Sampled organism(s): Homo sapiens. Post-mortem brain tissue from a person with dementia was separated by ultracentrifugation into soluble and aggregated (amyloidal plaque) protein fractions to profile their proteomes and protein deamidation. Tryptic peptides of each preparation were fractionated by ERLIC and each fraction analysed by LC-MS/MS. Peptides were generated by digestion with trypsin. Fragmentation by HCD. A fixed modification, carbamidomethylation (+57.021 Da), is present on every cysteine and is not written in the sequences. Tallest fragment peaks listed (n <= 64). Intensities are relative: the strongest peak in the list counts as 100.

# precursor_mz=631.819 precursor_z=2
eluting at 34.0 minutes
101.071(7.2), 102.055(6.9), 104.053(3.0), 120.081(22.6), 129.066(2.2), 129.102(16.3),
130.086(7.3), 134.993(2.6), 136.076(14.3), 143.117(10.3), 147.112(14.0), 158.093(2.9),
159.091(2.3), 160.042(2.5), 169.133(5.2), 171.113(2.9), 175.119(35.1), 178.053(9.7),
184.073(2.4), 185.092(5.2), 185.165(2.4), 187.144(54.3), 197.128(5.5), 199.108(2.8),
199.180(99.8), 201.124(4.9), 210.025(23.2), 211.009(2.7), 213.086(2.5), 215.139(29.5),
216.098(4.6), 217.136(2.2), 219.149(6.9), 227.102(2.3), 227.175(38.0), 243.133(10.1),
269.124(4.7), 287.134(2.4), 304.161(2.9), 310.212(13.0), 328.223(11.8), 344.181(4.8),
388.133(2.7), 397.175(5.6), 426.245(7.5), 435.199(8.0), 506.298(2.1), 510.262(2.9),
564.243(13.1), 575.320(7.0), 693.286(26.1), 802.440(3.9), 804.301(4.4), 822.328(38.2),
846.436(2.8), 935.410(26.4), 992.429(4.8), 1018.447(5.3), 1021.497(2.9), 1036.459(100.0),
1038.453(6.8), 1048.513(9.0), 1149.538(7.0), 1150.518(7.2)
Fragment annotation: y1 +R = 175.12, y2 +E = 304.16, y3 +M = 435.20, y4 +E = 564.24, y5 +E = 693.29, y6 +Q[Deamidated] = 822.33, y7 +L = 935.41, y8 +T = 1036.46, y9 +I = 1149.54, b2 +II = 227.18, b3 +T = 328.22, y1-NH3 = 158.09, y2-NH3 = 287.13, y8-H2O = 1018.45, b3-H2O = 310.21, a2 = 199.18, IT-CO internal = 187.14, IT-H2O internal = 197.13, IT internal = 215.14, LQ[Deamidated] internal = 243.13, TLQ[Deamidated] internal = 344.18, Q[Deamidated]EE internal = 388.13, imm E = 102.06, imm M = 104.05
First choice: IITLQ[Deamidated]EEMER, 0.99
PTMs: deamidation on Q5; Chemical formula: C53H91N13O20S; Backbone bonds with an ion: 9 of 9; Source protein: Protein RUFY3 (RUFY3, Q7L099); Position in protein: 306-315; Protein's organism: Homo sapiens